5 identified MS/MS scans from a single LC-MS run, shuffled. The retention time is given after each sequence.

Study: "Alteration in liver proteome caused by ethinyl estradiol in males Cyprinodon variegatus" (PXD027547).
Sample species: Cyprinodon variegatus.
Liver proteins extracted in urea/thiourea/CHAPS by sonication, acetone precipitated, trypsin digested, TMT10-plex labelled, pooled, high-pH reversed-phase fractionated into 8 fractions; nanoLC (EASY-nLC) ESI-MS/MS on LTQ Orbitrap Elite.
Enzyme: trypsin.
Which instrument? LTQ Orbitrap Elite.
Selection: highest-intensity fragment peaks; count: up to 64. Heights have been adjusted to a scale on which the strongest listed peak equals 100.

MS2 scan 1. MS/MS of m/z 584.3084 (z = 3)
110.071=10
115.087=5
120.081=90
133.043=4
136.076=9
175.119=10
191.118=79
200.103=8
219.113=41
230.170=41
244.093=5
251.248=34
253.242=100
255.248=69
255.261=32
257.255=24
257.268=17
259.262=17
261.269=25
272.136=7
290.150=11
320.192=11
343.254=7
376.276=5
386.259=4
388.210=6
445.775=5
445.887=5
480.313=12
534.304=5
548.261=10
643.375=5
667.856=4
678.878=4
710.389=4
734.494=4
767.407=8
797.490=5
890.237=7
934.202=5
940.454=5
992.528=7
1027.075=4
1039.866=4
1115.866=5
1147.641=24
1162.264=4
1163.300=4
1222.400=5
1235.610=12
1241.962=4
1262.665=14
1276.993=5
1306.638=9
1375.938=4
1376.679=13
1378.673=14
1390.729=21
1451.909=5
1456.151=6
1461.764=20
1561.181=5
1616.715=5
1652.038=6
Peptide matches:
1. AFAAGADIK[TMT6plex]EMQNR [0.99]
Marked peaks: 120.081 is Imm-F, 175.119 is y1, 191.118 is a2, 200.103 is int. AAG, 219.113 is b2, 230.170 is whole tag, 244.093 is int. GAD, 272.136 is b3-H2O, 290.150 is b3, 548.261 is y4, 667.856 is b11^2, 1147.641 is y7, 1262.665 is y8, 1390.729 is y10, 1461.764 is y11
RT (min): 78.0

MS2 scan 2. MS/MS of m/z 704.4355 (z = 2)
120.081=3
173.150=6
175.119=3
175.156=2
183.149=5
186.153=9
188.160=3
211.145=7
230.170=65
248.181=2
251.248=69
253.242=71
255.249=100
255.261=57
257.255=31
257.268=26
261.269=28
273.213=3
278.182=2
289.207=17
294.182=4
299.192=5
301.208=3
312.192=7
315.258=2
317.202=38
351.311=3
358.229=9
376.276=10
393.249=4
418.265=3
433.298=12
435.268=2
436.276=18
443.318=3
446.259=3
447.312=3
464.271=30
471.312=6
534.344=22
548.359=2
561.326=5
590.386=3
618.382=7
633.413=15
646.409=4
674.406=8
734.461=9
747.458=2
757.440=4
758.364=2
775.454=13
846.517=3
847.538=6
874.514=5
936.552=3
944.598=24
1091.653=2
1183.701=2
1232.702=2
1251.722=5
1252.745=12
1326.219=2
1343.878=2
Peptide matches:
1. [TMT6plex]-SFPLTVTGK[TMT6plex] [0.99]
Marked peaks: 120.081 is Imm-F, 230.170 is whole tag, 289.207 is a1, 294.182 is int. PLT-H2O, 312.192 is int. PLT, 317.202 is b1, 376.276 is y1, 433.298 is y2, 436.276 is a2, 446.259 is b2-H2O, 464.271 is b2, 534.344 is y3, 561.326 is b3, 633.413 is y4, 646.409 is a4, 674.406 is b4, 734.461 is y5, 747.458 is a5, 757.440 is b5-H2O, 775.454 is b5, 847.538 is y6, 944.598 is y7
RT (min): 116.2

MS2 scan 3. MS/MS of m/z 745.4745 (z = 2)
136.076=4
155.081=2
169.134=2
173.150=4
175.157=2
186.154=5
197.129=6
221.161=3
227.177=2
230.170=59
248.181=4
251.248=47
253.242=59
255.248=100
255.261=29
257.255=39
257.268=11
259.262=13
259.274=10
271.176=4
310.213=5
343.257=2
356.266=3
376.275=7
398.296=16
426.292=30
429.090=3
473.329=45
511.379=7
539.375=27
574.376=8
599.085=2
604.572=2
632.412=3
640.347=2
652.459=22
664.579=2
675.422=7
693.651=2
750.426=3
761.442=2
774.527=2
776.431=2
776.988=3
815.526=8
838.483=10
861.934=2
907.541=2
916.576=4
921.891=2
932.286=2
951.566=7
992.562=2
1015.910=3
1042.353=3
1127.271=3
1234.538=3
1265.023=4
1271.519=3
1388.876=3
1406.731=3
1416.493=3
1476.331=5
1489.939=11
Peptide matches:
1. [TMT6plex]-PVLLYTTPK[TMT6plex] [0.99]
Marked peaks: 136.076 is Imm-Y, 230.170 is whole tag, 376.275 is y1, 398.296 is a2, 426.292 is b2, 473.329 is y2, 511.379 is a3, 539.375 is b3, 574.376 is y3, 652.459 is b4, 675.422 is y4, 815.526 is b5, 838.483 is y5, 916.576 is b6, 951.566 is y6, 1489.939 is precursor
RT (min): 119.6

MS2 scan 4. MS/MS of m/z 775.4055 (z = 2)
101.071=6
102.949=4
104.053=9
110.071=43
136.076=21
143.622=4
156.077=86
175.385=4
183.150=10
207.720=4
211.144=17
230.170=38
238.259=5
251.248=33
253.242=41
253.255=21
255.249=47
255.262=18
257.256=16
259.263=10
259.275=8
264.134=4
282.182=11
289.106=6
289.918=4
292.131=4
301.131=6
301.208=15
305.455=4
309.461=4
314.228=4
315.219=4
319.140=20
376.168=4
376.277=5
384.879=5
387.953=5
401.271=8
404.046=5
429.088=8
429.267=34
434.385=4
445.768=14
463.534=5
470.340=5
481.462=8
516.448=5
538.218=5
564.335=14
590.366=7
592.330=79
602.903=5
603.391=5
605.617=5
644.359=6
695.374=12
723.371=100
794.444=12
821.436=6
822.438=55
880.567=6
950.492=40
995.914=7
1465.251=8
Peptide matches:
1. [TMT6plex]-AQYMVQPLAYH [0.99]
Marked peaks: 101.071 is Imm-Q, 104.053 is Imm-M, 110.071 is Imm-H, 136.076 is Imm-Y, 156.077 is y1, 183.150 is int. PL-CO, 211.144 is int. PL, 230.170 is whole tag, 264.134 is int. QY-CO, 282.182 is int. PLA, 292.131 is int. QY, 301.131 is y2-H2O, 301.208 is b1, 319.140 is y2, 401.271 is a2, 429.267 is b2, 564.335 is a3, 592.330 is b3, 695.374 is a4, 723.371 is b4, 794.444 is a5, 822.438 is b5, 950.492 is b6
RT (min): 114.6

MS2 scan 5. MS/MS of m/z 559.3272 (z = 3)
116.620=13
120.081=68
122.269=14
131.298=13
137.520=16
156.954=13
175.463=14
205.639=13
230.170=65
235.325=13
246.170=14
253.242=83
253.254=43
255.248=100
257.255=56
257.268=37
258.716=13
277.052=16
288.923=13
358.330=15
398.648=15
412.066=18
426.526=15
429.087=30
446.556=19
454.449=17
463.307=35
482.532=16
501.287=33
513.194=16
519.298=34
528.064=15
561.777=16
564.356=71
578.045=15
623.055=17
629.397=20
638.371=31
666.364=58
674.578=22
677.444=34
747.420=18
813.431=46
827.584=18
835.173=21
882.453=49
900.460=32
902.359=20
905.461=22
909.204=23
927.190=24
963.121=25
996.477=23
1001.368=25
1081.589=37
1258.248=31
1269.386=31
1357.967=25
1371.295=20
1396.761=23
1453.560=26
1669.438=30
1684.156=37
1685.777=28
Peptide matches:
1. [TMT6plex]-TTSFFSVITSK[TMT6plex] [0.99]
Marked peaks: 120.081 is Imm-F, 230.170 is whole tag, 463.307 is y2, 501.287 is b3-H2O, 519.298 is b3, 564.356 is y3, 638.371 is a4, 666.364 is b4, 677.444 is y4, 813.431 is b5, 882.453 is b6-H2O, 900.460 is b6
RT (min): 146.8